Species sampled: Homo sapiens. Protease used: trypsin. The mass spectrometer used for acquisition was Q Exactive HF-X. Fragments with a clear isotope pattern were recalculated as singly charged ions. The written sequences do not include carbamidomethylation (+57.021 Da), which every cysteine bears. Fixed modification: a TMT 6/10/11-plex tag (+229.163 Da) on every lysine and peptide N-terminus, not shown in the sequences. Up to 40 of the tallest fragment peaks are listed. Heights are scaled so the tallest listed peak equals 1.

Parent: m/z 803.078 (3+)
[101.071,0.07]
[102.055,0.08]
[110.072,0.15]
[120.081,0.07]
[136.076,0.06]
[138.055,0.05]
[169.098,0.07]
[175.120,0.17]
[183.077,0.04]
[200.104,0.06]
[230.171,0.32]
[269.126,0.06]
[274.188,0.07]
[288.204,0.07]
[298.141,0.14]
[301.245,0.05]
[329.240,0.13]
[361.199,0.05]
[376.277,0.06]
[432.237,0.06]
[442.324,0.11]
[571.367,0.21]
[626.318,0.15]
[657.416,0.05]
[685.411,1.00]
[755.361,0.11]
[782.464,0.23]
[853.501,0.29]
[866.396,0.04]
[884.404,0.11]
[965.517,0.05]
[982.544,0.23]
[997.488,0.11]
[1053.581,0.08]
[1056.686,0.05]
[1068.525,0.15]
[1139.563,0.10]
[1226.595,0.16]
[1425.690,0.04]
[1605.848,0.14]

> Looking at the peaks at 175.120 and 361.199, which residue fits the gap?
The match is tryptophan (W): gap 186.079, residue mass 186.079.

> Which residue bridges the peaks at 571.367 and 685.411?
The step is 114.044; asparagine (N) has residue mass 114.043 and matches it.

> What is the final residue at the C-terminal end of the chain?
Arginine (R)

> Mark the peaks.
101.071 Imm-Q | 102.055 Imm-E | 110.072 Imm-H | 169.098 internal-PA | 175.120 y1 | 200.104 internal-AQ | 230.171 whole tag | 298.141 internal-PAE | 301.245 a1 | 329.240 b1 | 361.199 y2 | 432.237 y3 | 442.324 b2 | 571.367 b3 | 626.318 y5 | 657.416 a4 | 685.411 b4 | 755.361 y6 | 782.464 b5 | 853.501 b6 | 866.396 y7-H2O | 884.404 y7 | 965.517 b7-NH3 | 982.544 b7 | 997.488 y8 | 1053.581 b8 | 1068.525 y9 | 1139.563 y10 | 1226.595 y11 | 1425.690 y13

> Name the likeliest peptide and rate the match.
VIENPAEAQSAALEEGHAWR
Posterior probability: 99%

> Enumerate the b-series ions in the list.
b1, b2, b3, b4, b5, b6, b7 and b8.

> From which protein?
Growth factor receptor-bound protein 10 (GRB10, Q13322), residues 444 to 463.

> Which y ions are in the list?
y1, y2, y3, y5, y6, y7, y8, y9, y10, y11 and y13.

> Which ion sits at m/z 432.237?
m/z 432.237 corresponds to y3, i.e. the last 3 residues (AWR), charge 1+.